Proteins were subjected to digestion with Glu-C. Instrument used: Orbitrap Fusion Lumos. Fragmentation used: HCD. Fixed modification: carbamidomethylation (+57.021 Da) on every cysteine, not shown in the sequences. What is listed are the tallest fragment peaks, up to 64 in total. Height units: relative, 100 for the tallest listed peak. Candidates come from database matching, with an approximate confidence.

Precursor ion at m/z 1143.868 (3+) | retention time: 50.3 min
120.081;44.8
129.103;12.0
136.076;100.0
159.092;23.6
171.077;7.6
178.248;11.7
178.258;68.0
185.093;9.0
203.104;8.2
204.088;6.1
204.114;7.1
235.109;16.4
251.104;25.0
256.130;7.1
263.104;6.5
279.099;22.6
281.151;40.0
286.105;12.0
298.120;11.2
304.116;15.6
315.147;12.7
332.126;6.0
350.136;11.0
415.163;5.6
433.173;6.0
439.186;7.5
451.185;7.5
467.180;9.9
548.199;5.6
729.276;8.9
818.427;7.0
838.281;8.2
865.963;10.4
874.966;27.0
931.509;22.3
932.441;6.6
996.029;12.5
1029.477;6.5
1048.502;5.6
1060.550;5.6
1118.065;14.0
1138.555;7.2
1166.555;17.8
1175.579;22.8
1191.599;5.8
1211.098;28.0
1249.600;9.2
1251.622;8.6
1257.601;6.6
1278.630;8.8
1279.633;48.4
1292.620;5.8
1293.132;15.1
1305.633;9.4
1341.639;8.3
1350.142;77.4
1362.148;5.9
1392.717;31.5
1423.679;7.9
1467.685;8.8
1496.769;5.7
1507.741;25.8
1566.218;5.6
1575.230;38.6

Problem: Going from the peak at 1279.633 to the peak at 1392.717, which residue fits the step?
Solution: Taking the difference yields 113.084, in agreement with leucine or isoleucine (L/I), residue mass 113.084.

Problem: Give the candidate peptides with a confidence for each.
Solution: TTAGEQSTRSFILDKIIEEDDAYDFSTDYV (high)

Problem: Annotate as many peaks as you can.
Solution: imm(Y) at 136.076 | b24 2+ at 1350.142 | b12 at 1279.633 | imm(F) at 120.081 | y2 at 281.151 | b28 2+ at 1575.230 | b13 at 1392.717 | b22 2+ at 1211.098 | b16 2+ at 874.966 | b14 at 1507.741 | internal YD-CO at 251.104 | b21 2+ at 1175.579 | internal YD at 279.099 | b17 2+ at 931.509 | b11 at 1166.555 | internal SF at 235.109 | internal STD at 304.116 | b23 2+ iso1 at 1293.132 | b20 2+ at 1118.065 | b18 2+ at 996.029 | internal STD-H2O at 286.105 | internal DAY at 350.136 | b16-H2O 2+ at 865.963 | internal STDY at 467.180 | b2-H2O at 185.093 | b24-NH3 2+ at 1341.639 | b2 at 203.104 | b25 2+ at 1423.679 | internal DFST at 451.185 | a11 at 1138.555 | b3-H2O at 256.130 | b15 2+ at 818.427 | b9 at 932.441 | internal DF at 263.104 | b23 2+ at 1292.620 | b19 2+ at 1060.550 | b28-H2O 2+ at 1566.218

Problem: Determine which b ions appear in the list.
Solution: b2, b9, b11, b12, b13, b14, b15, b16, b17, b18, b19, b20, b21, b22, b23, b24, b25 and b28.

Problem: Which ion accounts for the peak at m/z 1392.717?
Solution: The ion observed at m/z 1392.717 is b13. It represents the first 13 residues (TTAGEQSTRSFIL), charge 1+.